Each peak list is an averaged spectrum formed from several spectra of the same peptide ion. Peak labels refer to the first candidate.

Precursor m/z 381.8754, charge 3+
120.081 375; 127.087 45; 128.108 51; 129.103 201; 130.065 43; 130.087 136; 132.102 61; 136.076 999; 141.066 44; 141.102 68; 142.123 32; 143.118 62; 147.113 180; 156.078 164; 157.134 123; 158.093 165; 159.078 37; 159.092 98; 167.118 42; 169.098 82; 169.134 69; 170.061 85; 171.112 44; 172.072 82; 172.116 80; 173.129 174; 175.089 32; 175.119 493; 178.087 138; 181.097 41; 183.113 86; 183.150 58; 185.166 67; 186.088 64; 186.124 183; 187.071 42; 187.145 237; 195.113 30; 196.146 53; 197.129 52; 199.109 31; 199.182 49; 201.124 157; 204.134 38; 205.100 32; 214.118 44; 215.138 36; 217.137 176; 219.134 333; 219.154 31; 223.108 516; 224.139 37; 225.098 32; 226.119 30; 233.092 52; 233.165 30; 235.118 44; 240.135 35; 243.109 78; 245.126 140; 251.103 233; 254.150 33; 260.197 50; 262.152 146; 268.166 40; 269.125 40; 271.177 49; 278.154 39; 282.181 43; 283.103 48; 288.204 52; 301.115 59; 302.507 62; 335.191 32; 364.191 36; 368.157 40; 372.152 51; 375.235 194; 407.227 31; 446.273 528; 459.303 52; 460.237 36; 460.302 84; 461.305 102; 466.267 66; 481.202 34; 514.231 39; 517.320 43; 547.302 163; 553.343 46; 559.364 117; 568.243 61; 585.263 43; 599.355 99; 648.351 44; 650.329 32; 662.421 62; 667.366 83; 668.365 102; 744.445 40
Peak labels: 175.119 [y1 +R]; 262.152 [y2 +S]; 375.235 [y3 +I]; 446.273 [y4 +A]; 559.364 [y5 +L]; 744.445 [y7 +NA]; 214.118 [b2 +NV]; 514.231 [b5 +GEN]; 585.263 [b6 +A]; 158.093 [y1-NH3]; 245.126 [y2-NH3]; 271.177 [y5-H2O^2]; 568.243 [b6-NH3]; 186.124 [a2]; 283.103 [internal-GEN-H2O]; 301.115 [internal-GEN]; 372.152 [internal-GENA]
First choice: NVGENALAISR - firm, 99%
Modifications: none
Elemental formula: C47H82N16O17
Theoretical neutral mass: 1142.6044 Da
Intensity explained: 24%
Backbone bonds with an ion: 8 of 10
Protein match: Bifunctional protein GlmU (glmU, P0ACC7)
Location: 430-440

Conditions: organism=Escherichia coli. Fragmentation technique: HCD.